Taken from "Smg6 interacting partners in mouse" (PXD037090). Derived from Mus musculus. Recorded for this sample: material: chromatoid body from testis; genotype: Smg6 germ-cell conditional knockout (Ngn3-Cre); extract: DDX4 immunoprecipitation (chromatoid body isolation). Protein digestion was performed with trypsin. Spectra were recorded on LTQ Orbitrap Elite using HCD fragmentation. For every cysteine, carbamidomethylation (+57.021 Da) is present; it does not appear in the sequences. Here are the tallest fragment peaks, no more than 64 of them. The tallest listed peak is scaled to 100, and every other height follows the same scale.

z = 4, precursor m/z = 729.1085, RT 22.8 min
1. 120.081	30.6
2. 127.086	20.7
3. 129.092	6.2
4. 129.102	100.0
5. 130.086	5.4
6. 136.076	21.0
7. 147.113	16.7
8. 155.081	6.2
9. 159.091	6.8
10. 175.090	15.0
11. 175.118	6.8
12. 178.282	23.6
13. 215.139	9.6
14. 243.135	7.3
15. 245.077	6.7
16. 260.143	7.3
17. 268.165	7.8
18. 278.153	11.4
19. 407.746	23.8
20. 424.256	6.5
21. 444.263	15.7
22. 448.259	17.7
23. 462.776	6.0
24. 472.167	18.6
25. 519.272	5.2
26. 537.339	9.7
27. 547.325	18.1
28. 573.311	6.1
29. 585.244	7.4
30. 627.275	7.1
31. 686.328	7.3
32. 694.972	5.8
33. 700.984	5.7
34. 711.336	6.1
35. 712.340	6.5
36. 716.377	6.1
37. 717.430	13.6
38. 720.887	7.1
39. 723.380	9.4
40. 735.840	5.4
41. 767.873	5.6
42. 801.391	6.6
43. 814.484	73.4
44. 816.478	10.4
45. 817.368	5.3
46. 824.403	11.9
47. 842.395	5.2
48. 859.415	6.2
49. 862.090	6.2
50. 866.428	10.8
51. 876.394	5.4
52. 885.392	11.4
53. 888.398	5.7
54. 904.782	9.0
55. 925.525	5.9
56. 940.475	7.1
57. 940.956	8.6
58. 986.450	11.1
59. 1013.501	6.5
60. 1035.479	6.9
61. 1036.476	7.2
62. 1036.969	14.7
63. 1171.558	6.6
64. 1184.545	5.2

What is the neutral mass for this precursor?
(m/z − 1.00728) × 4 = 2912.405 Da.

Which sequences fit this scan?
AMKLEDEAFFYHSNCKQPGIVGLMK (confidence 99%)

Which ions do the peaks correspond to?
y1 (147.113), y2 (278.153), y4 (448.259), y5 (547.325), y7 (717.430), y8 (814.484), y8^2+ (407.746), y13^2+ (716.377), y15^2+ (866.428), y17^2+ (1013.501), b4 (444.263), b5 (573.311), b7 (817.368), b9 (1035.479), b16^2+ (986.450), y1-18 (129.102), y1-17 (130.086), y2-18 (260.143), y9-17 (925.525), a2 (175.090), internal PG-28 (127.086), internal PG (155.081), internal LE-28 (215.139), internal LE (243.135), internal ED (245.077), internal PGI (268.165), internal PGIVG (424.256), internal PGIVGL (537.339), imm. F (120.081), imm. Y (136.076), b9 isotope (1036.476)

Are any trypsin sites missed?
Missed cleavages: 2; C-terminal to K3 and K16.

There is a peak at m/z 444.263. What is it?
The peak at m/z 444.263 is assigned to b4, which represents the first 4 residues (AMKL), charge 1+.

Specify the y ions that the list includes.
y1, y2, y4, y5, y7, y8, y13, y15 and y17.